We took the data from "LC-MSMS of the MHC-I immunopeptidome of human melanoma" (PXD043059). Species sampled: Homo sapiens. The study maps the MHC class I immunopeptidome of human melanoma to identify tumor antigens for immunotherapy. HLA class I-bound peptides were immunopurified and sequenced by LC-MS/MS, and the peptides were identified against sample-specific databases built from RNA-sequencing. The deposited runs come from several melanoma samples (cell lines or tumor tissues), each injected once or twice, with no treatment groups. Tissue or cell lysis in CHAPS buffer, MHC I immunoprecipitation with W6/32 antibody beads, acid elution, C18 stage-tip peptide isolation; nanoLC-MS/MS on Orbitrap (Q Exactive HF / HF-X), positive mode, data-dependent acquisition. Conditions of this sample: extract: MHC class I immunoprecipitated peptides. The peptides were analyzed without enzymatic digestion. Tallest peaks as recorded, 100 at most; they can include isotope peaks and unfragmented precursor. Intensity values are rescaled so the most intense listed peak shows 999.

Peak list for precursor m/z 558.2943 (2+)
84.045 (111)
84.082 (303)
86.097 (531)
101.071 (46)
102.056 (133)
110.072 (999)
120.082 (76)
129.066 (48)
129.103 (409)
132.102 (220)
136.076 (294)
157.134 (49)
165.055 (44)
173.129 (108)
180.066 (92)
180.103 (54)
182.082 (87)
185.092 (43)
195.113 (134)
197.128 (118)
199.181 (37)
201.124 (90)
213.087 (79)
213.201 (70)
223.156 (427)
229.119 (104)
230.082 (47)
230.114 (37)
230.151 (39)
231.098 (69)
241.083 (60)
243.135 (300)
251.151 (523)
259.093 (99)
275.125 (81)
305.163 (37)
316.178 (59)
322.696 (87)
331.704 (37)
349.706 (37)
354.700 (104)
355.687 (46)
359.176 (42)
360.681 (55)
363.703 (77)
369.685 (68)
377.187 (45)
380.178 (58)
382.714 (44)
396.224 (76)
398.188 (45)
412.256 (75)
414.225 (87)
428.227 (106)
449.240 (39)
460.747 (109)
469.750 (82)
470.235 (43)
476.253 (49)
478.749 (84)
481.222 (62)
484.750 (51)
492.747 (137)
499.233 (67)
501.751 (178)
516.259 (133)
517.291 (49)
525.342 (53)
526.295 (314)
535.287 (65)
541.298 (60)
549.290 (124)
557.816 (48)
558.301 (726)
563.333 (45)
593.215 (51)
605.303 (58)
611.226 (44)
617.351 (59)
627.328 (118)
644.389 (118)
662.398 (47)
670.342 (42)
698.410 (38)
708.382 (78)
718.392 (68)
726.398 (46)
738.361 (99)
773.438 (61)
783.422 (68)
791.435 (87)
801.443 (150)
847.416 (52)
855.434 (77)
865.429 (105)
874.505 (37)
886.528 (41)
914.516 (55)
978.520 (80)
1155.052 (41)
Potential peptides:
#1 HLM(+15.99)TKVEEL | 99%
Modifications: oxidation on M3
Chemical formula: C48H82N12O16S
Matched intensity: 54%
Source protein: FK506-binding protein 15 (FKBP15, Q5T1M5)
Location: 532-540
Species: Homo sapiens
Measured neutral mass: 1114.574 Da
Order taken from the database: none
Fragment ions:
110.072	immonium H
86.097	immonium L/I
251.151	b2
223.156	a2
526.295	prec-CH4SO++
84.082	immonium K-NH3
243.135	y2-H2O
132.102	y1
492.747	b8++
102.056	immonium E
549.290	prec-H2O++
627.328	b5
84.045	immonium E-H2O
428.227	b7++
865.429	y7
229.119	internal-VE
354.700	b6-H2O++
259.093	internal-EE
201.124	internal-VE-CO
978.520	y8
708.382	b6-H2O
363.703	b6++
855.434	b7
231.098	internal-EE-CO
718.392	y6
499.233	b4
481.222	b4-H2O
241.083	internal-EE-H2O
617.351	y5
380.178	b3-H2O
914.516	y8-CH4SO
847.416	y7-H2O
476.253	internal-M(+15.99)TKV
662.398	b6-CH4SO
726.398	b6
377.187	internal-M(+15.99)TK
563.333	b5-CH4SO
398.188	b3
359.176	internal-M(+15.99)TK-H2O
230.151	internal-TK
305.163	b5-H2O++